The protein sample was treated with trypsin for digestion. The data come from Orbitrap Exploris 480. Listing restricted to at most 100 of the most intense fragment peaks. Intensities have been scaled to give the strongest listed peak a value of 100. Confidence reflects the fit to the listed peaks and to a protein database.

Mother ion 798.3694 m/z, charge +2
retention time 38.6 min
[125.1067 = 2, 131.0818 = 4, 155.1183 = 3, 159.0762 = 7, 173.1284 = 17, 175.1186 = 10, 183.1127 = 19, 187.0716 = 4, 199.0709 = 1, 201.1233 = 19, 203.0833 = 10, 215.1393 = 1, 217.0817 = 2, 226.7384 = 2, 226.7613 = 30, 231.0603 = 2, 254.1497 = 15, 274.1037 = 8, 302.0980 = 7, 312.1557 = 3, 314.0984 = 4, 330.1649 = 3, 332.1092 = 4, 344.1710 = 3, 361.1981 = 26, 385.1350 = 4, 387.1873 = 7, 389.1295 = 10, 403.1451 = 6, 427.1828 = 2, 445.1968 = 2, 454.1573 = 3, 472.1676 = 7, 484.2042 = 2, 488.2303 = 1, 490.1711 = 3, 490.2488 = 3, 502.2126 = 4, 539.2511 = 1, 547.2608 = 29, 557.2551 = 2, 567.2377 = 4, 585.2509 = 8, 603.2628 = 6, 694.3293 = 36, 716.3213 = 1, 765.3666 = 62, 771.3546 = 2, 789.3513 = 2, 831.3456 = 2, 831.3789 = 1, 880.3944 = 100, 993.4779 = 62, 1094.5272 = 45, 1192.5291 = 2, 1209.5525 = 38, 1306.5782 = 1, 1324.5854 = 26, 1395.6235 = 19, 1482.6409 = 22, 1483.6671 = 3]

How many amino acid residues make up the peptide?
A total of 14 residues.

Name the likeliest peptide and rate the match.
1. LSADDTLDAFGEWR, 0.99

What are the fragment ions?
internal SA-28 at 131.0818; internal SA at 159.0762; a(2) at 173.1284; y(1) at 175.1186; b(2)-18 at 183.1127; internal AD at 187.0716; internal DT-18 at 199.0709; b(2) at 201.1233; internal TL at 215.1393; internal DT at 217.0817; internal DD at 231.0603; b(3)-18 at 254.1497; internal SAD at 274.1037; internal ADD at 302.0980; internal DTL-18 at 312.1557; internal DDT-18 at 314.0984; internal DTL at 330.1649; internal DDT at 332.1092; y(2)-17 at 344.1710; y(2) at 361.1981; b(4) at 387.1873; internal SADD at 389.1295; internal ADDT at 403.1451; b(5)-18 at 484.2042; b(5) at 502.2126; y(9)-17(2+) at 539.2511; y(4) at 547.2608; b(6)-18 at 585.2509; b(6) at 603.2628; y(5) at 694.3293; y(6) at 765.3666; b(8) at 831.3789; y(7) at 880.3944; y(8) at 993.4779; y(9) at 1094.5272; y(10)-17 at 1192.5291; y(10) at 1209.5525; y(11)-18 at 1306.5782; y(11) at 1324.5854; y(12) at 1395.6235; y(13) at 1482.6409

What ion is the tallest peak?
The m/z 880.3944 peak is y(7), meaning the last 7 residues (DAFGEWR), charge 1+.

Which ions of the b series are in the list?
b2, b4, b5, b6 and b8.